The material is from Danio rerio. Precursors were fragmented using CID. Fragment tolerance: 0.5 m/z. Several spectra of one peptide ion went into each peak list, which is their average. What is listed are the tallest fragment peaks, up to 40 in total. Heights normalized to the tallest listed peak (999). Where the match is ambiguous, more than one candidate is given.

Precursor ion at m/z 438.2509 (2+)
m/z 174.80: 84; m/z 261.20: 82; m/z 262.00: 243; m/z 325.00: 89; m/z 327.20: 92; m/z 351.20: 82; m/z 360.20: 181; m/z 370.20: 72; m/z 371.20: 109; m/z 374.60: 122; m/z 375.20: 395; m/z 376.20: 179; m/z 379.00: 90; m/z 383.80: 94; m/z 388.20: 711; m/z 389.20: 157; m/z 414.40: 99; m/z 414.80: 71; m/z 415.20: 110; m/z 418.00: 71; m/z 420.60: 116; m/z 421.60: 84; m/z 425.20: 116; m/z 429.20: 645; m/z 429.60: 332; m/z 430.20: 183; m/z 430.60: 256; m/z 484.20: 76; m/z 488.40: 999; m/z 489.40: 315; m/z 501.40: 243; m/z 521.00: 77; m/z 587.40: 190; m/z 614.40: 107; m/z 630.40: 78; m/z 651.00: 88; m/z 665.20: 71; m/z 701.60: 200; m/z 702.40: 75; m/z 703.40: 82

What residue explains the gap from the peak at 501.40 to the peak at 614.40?
Observed 113.00, residue mass 113.08, matched to leucine or isoleucine (L/I).

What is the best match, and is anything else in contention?
SSNVILSR - 99%

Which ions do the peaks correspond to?
261.20	a3
262.00	y2
370.20	b4-18
371.20	b4-17
375.20	y3
388.20	b4
389.20	b4+i
429.20	p-18(2+)
484.20	b5-17
488.40	y4
489.40	y4+i
501.40	b5
587.40	y5
614.40	b6
701.60	y6 or b7